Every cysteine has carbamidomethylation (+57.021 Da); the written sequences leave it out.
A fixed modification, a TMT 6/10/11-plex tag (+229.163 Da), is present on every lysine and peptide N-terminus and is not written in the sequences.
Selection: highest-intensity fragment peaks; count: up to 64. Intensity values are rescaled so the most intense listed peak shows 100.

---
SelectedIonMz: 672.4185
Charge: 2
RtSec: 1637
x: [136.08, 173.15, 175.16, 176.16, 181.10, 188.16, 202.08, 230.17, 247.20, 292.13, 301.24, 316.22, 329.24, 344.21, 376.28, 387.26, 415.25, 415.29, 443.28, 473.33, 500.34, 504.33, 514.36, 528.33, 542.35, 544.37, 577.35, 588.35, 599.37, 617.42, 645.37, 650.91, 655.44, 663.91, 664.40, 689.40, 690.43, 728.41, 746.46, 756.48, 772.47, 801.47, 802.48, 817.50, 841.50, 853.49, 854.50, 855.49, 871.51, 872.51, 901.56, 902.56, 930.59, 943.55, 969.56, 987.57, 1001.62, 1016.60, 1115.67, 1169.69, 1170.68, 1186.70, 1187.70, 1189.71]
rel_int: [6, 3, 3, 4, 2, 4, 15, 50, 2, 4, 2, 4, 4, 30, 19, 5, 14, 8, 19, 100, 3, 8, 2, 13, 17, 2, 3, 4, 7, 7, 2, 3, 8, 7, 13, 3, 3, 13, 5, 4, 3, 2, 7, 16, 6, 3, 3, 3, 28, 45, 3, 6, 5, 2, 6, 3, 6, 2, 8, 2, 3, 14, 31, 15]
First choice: NVVLTDPK
Chance of being right: 0.99
Elemental formula: C55[13C]8H108N12[15N]2O17; Calculated mass: 1342.8226 Da; Matched intensity: 47%; Bonds covered: 7 of 7; Measured neutral mass: 1342.822 Da; Order not fixed by the main ion series: none
Ion assignments:
mz,ion
230.17,intact tag
316.22,a1
344.21,b1
376.28,y1
415.29,a2
443.28,b2
473.33,y2
514.36,a3
542.35,b3
588.35,y3
655.44,b4
689.40,y4
756.48,b5
853.49,b6-H2O
871.51,b6
901.56,y6
Looks chimeric with: NAIAEIQK [z=2] - b2 415.25, y2 504.33, b3 528.33, b4 599.37, y3 617.42, b5 728.41, y4 746.46, y5 817.50, b6 841.50, y6 930.59, b7 969.56, y7 1001.62

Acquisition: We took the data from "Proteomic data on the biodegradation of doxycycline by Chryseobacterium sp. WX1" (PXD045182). Source organism: Chryseobacterium sp. P567. Recorded for this sample: strain: WX1; material: cells; time: 24 h; medium: doxycycline degradation medium. Cleavage enzyme: trypsin. Note that the data were acquired on Orbitrap Exploris 480 with HCD fragmentation.